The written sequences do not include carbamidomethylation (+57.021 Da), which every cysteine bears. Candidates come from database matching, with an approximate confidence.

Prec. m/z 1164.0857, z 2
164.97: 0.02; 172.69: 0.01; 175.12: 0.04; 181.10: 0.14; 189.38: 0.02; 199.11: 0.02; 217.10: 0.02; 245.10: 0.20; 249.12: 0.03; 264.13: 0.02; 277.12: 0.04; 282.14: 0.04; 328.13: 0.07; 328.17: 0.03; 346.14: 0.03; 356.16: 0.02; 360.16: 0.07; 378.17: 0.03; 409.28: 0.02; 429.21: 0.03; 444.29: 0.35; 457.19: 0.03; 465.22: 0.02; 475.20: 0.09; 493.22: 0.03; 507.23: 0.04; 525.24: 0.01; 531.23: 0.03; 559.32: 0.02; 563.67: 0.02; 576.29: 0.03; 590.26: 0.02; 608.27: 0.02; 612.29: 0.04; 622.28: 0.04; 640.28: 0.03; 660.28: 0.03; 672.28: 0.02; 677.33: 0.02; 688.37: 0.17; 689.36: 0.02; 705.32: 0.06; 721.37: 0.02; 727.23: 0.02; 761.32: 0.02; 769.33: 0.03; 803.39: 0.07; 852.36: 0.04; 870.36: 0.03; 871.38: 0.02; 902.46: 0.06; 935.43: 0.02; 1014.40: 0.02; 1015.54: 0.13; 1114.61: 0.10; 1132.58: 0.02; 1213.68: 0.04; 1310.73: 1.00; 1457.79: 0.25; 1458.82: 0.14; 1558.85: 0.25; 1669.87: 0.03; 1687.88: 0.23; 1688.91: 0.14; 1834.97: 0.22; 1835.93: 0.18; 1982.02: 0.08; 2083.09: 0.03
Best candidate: M[Oxidation]PTFFETFPVVLVDEDGIVR, very strong
Chemical formula: C108H163N23O32S | Precursor mass error: +0.6 ppm | Share of listed intensity explained: 78% | Bonds covered: 16 of 19 | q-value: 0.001 | Measured neutral mass: 2326.157 Da
Ions assigned:
ion	m/z
y1	175.12
y4	444.29
y5	559.32
y6	688.37
y7	803.39
y8	902.46
y9	1015.54
y10	1114.61
y11	1213.68
y12	1310.73
y13	1457.79
y14	1558.85
y15	1687.88
y16	1834.97
y17	1982.02
y18	2083.09
b2	245.10
b3	346.14
b4	493.22
b5	640.28
b6	769.33
b7	870.36
y15-H2O	1669.87
b2-CH4SO	181.10
b3-CH4SO	282.14
b3-H2O	328.13
b4-CH4SO	429.21
b4-H2O	475.20
b6-CH4SO	705.32
b7-H2O	852.36
a2	217.10
a5	612.29
internal PT	199.11
internal TF	249.12
internal FE	277.12
internal PVVL	409.28
internal PTFFE	622.28

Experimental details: The proteins underwent trypsin digestion. Measured on Q Exactive HF (HCD).